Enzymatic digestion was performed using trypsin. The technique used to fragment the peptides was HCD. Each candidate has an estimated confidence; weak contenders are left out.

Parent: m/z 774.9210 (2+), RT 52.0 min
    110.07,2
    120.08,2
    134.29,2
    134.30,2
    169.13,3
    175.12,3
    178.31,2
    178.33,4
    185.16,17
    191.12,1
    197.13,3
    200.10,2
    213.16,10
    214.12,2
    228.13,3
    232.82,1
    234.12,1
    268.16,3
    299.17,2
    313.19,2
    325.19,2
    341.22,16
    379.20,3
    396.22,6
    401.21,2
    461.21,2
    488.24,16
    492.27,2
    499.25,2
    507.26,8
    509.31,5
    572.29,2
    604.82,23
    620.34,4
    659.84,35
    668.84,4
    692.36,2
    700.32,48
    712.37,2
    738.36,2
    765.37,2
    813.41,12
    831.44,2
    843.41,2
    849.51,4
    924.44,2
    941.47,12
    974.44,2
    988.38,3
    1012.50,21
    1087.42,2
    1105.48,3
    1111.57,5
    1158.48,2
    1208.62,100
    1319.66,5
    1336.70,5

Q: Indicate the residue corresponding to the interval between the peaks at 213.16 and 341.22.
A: Gap of 128.06 observed, consistent with residue mass 128.06 for glutamine (Q).

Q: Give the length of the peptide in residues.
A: The peptide is 14 residues long.

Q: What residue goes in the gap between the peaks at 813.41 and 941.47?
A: A difference of 128.06 is observed; it matches glutamine (Q), residue mass 128.06.

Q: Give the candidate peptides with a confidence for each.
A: LVQPVAQIPDSPER
Conf.: 99%

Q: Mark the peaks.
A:
175.12	y1 +R
401.21	y3 +PE
488.24	y4 +S
700.32	y6 +PD
813.41	y7 +I
941.47	y8 +Q
1012.50	y9 +A
1111.57	y10 +V
1208.62	y11 +P
604.82	y11(2+)
668.84	y12(2+) +Q
213.16	b2 +LV
341.22	b3 +Q
849.51	b8
924.44	y8-NH3
1319.66	y12-NH3
659.84	y12-H2O(2+)
185.16	a2
169.13	PV-CO internal
197.13	PV internal
200.10	AQ internal
228.13	VQ internal
268.16	PVA internal
299.17	VAQ internal
313.19	AQI internal
325.19	VQP internal
396.22	QPVA internal
509.31	PVAQI internal